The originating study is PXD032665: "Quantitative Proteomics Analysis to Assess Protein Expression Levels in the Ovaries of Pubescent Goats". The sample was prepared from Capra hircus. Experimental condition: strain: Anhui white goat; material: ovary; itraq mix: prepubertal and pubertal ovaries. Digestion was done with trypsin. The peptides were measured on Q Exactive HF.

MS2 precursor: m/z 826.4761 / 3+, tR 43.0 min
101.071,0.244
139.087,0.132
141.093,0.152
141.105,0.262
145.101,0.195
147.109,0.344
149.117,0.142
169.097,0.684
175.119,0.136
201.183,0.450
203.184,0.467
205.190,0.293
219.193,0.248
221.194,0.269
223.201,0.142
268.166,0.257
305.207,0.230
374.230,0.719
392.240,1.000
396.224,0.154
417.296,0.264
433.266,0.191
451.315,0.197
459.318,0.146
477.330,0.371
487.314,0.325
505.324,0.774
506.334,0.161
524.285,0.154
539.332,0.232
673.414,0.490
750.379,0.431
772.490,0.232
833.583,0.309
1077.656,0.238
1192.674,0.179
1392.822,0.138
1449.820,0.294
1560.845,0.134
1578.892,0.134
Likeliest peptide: [iTRAQ8plex]-SLPAVQQGSLDEDLIRK[iTRAQ8plex], probability 99%
Modified residues: an iTRAQ 8-plex tag on the N-terminus and an iTRAQ 8-plex tag on K17
Precursor mass error: -1.9 ppm
Explained intensity: 55%
Protein: Ubiquitin-like modifier-activating enzyme 1 (UBA1, A0A452FHX6)
Organism: Capra hircus
Residues whose order the peaks leave open: P3-A4, S9-L10, E12-D13, L14-R16
Fragment matches: 101.071 -> imm(Q), 169.097 -> int(PA), 268.166 -> int(PAV), 392.240 -> b1, 396.224 -> int(PAVQ), 417.296 -> y4 2+, 451.315 -> y1, 477.330 -> a2, 487.314 -> b2-H2O, 505.324 -> b2, 539.332 -> y6 2+, 673.414 -> b4, 772.490 -> b5, 833.583 -> y4, 1077.656 -> y6, 1192.674 -> y7, 1392.822 -> y9, 1449.820 -> y10, 1560.845 -> y11-NH3